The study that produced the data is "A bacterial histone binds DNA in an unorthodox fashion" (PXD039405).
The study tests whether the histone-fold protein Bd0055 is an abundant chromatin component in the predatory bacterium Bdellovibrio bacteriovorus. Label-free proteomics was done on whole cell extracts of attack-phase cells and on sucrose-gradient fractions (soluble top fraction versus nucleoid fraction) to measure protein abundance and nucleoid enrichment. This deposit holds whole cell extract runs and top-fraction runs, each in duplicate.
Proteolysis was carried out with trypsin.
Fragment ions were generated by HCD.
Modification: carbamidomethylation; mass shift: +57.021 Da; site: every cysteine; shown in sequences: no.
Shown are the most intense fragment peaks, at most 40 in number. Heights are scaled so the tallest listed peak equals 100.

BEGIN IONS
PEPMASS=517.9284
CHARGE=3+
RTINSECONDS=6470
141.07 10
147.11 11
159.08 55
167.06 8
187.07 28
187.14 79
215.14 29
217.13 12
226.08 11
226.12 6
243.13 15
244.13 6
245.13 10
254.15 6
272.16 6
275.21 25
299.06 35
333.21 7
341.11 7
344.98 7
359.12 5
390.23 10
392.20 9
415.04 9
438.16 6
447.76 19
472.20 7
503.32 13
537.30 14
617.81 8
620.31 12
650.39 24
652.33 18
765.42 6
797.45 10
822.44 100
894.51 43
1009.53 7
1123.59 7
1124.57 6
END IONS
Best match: DALENDPFFLDKK
P(correct): 99%
Chemical formula: C71H106N16O23 | Precursor mass error: +1.1 ppm | Share of listed intensity explained: 42% | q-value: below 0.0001 | Neutral mass: 1550.763 Da | Order not shown by the fragments: D1-A2, L3-N5
Fragment annotation:
y1	147.11
y2	275.21
y3	390.23
y4	503.32
y5	650.39
y6	797.45
y7	894.51
y7 2+	447.76
y8	1009.53
b2	187.07
y10-H2O 2+	617.81
a2	159.08
a3	272.16
int END-H2O	341.11
int END	359.12
int PFF	392.20
int LEND	472.20
int PFFLD	620.31